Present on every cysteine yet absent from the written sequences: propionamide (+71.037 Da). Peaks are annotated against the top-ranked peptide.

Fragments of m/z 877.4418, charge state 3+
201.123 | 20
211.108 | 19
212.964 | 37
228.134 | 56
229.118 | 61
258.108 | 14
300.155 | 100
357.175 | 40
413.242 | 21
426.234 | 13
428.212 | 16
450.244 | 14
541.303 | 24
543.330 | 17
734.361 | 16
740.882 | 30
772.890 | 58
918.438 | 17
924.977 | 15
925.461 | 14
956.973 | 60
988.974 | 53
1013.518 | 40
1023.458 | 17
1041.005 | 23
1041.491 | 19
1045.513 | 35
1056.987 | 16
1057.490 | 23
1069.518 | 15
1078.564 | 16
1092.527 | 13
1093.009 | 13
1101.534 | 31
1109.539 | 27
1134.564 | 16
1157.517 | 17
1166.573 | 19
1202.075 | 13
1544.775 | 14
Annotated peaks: y_5 (543.330); y_14 (1544.775); y_14++ (772.890); y_18++ (988.974); y_19++ +L (1045.513); y_20++ +Q (1109.539); b_2 +DL (229.118); b_3 +A (300.155); b_4 +I (413.242); b_5 +Q (541.303); b_20++ (1093.009); y_10-H2O (1101.534); y_18-CH4SO++ (956.973); y_19-CH4SO++ (1013.518); b_2-H2O (211.108); b_10-NH3 (1069.518); b_11-NH3 (1166.573); a_2 (201.123); int PAEK (426.234)
Putative IDs: {"DLAIQLGM[Oxidation]LDPAEKDEKGM[Oxidation]PVTAR": "90%"}
Modifications: oxidation on M8 and oxidation on M19; Chemical formula: C111H188N30O39S2; Precursor mass error: -2.1 ppm; From protein: Peroxiredoxin-6 (PRDX6, O77834); Location: 109-132; Neutral mass: 2629.304 Da

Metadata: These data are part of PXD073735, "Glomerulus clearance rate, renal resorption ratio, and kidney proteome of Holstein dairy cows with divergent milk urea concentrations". Species: Bos taurus. Proteins were cut into peptides with trypsin. Acquisition was done on Q Exactive HF.